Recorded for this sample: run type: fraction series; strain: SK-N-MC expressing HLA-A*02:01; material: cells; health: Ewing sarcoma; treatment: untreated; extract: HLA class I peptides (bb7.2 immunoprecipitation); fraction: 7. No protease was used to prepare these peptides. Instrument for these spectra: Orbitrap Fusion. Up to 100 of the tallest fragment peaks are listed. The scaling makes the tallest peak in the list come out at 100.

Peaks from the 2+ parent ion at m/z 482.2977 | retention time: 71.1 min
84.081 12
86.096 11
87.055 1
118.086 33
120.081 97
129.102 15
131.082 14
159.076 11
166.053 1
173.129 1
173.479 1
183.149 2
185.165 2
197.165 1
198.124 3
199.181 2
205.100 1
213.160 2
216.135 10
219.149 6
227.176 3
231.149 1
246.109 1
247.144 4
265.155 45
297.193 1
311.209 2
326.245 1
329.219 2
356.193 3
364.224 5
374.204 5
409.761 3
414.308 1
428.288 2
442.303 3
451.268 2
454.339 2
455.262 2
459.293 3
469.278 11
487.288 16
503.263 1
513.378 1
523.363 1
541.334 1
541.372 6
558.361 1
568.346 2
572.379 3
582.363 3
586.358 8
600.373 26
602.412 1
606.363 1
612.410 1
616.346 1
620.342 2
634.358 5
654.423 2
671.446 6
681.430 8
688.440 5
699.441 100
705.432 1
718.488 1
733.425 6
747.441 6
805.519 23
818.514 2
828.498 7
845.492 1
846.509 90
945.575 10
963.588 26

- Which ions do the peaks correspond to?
  699.441,b7
120.081,imm F
846.509,b8
265.155,y2
118.086,y1
963.588,prec
600.373,b6
805.519,y7
487.288,b5
131.082,a2
84.081,imm K-NH3
86.096,imm L/I
159.076,b2
469.278,b5-H2O
216.135,SK internal
681.430,b7-H2O
828.498,b8-H2O
671.446,a7
374.204,b4
364.224,y3
247.144,y2-H2O
459.293,a5
198.124,SK-H2O internal
582.363,b6-H2O
227.176,II internal
572.379,a6
356.193,b4-H2O
442.303,SKII internal
818.514,a8
311.209,SKI-H2O internal
329.219,SKI internal
199.181,II-CO internal
454.339,KIIV internal
185.165,IV-CO internal
213.160,IV internal
718.488,y6
246.109,b3
326.245,IIV internal

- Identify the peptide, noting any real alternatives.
  #1 SASKIIVFV (confident)